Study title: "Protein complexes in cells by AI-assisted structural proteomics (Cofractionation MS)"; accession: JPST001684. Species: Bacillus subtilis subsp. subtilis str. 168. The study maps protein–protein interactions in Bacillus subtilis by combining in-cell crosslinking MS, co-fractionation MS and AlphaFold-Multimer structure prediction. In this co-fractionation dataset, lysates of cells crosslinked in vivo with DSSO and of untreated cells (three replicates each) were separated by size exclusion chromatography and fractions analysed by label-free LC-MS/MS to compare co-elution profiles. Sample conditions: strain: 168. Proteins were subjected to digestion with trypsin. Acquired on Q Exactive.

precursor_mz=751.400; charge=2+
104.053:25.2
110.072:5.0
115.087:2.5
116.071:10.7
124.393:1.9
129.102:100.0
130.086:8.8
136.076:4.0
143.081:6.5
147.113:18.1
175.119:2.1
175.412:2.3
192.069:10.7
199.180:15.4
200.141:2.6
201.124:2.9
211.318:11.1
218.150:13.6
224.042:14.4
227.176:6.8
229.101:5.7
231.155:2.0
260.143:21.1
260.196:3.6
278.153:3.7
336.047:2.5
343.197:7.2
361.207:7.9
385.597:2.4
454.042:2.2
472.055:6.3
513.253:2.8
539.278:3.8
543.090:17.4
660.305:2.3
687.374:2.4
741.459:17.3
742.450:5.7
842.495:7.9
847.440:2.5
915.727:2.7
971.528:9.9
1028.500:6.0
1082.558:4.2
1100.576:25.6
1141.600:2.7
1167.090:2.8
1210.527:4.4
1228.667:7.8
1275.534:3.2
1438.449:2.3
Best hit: AAMKEETPLGLE[+14.0157]AK (highly likely, 90%)
Modified residues: methylation on E12 | Theoretical neutral mass: 1500.7858 Da | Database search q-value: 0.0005 | Neutral mass: 1500.785 Da
Labelled peaks: 129.10 = y1-H2O | 1100.58 = y10 | 104.05 = imm M | 147.11 = y1 | 741.46 = y7 | 218.15 = y2 | 971.53 = y9 | 130.09 = y1-NH3 | 361.21 = y3 | 842.50 = y8 | 1228.67 = y11 | 343.20 = y3-H2O | 143.08 = b2 | 1028.50 = b10 | 1082.56 = y10-H2O | 201.12 = y2-NH3 | 513.25 = b5-H2O | 1141.60 = b11 | 200.14 = y2-H2O | 115.09 = a2 | 660.31 = b6